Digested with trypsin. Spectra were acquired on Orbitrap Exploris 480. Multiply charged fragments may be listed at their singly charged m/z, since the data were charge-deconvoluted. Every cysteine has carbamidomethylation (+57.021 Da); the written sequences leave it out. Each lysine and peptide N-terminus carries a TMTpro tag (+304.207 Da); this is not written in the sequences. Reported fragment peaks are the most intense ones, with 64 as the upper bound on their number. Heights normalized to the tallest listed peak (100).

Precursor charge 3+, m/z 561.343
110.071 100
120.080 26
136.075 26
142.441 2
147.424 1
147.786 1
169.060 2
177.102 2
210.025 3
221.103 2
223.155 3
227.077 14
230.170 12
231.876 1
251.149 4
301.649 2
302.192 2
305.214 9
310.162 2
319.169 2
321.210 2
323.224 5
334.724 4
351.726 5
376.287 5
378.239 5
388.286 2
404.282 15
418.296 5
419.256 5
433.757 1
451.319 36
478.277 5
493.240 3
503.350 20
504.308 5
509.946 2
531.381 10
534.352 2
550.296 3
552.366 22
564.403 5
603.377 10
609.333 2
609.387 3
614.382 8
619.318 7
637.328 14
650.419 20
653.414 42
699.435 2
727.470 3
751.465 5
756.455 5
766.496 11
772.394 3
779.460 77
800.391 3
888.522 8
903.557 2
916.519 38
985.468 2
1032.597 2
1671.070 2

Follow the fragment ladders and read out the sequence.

In neutral form, the 3+ precursor at m/z 561.343 has a mass of 1681.007 Da.

Stepping through the y ions from the C-terminus, beginning from water plus a proton (19.018):
y1 451.319: +432.301 = K(+304.21)
y2 552.366: +101.047 = T
y3 653.414: +101.048 = T
y4 766.496: +113.082 = L/I
y5 903.557: +137.061 = H
y6 1032.597: +129.040 = E
What remains between the final y ion and the whole peptide (MH+)? 649.42 = a gap of unknown composition

b ladder, read from the N-terminal end, beginning with a proton (1.007):
b1 404.282: +403.275 = V with the terminal +304.21
b2 503.350: +99.068 = V
b3 650.419: +147.069 = F
b4 779.460: +129.041 = E
b5 916.519: +137.059 = H

The match is the peptide VVFEHITTK. Its calculated mass is 1681.006 Da. The masses do not tell L from I, so that choice is not read from the ladders.

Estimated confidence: very strong
Marked peaks:
110.071 → H immonium
779.460 → b4
653.414 → y3
916.519 → b5
451.319 → y1
120.080 → F immonium
552.366 → y2
650.419 → b3
503.350 → b2
404.282 → b1
766.496 → y4
305.214 → whole tag
888.522 → a5
751.465 → a4
376.287 → a1
251.149 → int. HI
223.155 → int. HI-CO
534.352 → y2-H2O
903.557 → y5
1032.597 → y6